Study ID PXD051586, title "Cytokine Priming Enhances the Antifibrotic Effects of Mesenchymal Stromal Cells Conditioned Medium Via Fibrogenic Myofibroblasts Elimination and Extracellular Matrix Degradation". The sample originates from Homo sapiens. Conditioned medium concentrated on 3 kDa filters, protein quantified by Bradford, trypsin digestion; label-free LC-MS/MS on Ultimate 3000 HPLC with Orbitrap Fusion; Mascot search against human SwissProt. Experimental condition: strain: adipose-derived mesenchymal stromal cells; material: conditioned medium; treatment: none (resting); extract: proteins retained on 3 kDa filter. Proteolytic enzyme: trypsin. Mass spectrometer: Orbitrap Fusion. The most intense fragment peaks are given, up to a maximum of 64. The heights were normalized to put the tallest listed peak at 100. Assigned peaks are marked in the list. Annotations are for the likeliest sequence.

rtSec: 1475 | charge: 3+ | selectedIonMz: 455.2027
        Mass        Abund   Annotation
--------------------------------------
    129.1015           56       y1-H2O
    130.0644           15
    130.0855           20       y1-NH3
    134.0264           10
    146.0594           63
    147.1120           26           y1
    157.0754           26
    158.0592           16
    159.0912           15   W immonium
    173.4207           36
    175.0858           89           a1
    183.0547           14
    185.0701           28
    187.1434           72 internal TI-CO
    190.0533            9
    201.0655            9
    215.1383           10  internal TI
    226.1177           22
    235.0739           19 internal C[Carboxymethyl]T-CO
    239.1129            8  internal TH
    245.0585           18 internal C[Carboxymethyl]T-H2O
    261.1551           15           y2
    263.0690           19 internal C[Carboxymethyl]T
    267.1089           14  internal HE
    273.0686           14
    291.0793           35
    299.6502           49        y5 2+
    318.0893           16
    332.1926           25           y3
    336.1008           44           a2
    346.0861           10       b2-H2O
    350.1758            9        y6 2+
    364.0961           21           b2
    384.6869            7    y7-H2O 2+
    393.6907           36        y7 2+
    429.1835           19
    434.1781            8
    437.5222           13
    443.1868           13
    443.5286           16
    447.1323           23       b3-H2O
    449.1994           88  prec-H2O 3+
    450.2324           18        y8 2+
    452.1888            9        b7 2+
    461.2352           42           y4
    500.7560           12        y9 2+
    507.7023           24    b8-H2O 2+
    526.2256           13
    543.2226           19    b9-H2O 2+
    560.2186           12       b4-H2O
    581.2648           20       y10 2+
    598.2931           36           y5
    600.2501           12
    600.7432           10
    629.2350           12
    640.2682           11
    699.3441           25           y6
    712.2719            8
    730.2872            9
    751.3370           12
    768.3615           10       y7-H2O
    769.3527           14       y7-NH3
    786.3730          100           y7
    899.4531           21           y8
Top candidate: W[Oxidation]C[Carboxymethyl]TISTHEANK (prob. 0.90)
Modifications: oxidation on W1 and carboxymethylation on C2
Formula: C57H86N16O21S
Protein's organism: Bos taurus
Stretches of unproven order: none